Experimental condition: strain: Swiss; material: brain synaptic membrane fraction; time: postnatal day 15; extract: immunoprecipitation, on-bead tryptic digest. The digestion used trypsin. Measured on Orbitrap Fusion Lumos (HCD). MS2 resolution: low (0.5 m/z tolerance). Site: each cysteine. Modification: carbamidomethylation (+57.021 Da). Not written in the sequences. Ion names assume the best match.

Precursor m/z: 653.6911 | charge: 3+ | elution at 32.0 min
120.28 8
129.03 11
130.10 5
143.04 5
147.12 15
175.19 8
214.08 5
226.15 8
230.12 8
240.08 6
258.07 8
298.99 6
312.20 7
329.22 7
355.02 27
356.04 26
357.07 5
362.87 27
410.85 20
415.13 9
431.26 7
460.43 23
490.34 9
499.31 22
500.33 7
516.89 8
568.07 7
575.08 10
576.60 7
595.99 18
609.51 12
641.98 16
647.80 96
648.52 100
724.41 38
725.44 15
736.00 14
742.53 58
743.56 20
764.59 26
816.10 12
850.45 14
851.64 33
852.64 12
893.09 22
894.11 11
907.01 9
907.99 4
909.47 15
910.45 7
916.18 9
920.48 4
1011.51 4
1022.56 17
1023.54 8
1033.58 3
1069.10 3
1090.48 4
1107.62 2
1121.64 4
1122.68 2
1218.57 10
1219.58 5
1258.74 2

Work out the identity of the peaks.
y1 147.12; y4 499.31; y6 724.41; y6²⁺ 362.87; y8 909.47; y9 1022.56; y10 1121.64; y11 1258.74; y13²⁺ 742.53; y14²⁺ 816.10; y15²⁺ 851.64; y16²⁺ 916.18; b2 258.07; b3 329.22; b10 1107.62; y1-H2O 129.03; b2-H2O 240.08; b8-NH3 920.48; b8-H2O²⁺ 460.43; b9-NH3 1033.58; b9-H2O²⁺ 516.89; b10-NH3 1090.48; b11-NH3 1218.57; b11-H2O²⁺ 609.51; a2 230.12; b16²⁺ or y16-H2O²⁺ 907.01; prec-H2O³⁺ 647.80; y4 13C 500.33; y6 13C 725.44; y8 13C 910.45; y9 13C 1023.54; y10 13C 1122.68; b11-NH3 13C 1219.58

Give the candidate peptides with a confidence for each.
QEAFPQHVLGQPQPVRK
Estimated probability: 0.99

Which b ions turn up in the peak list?
b2, b3 and b10.

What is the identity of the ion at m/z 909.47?
Ion: y8. m/z: 909.47. Corresponds to the last 8 residues (GQPQPVRK), charge 1+.

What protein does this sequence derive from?
Myocardin-related transcription factor B (Mrtfb, P59759), residues 767 to 783.

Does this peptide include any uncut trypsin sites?
1 (after R16).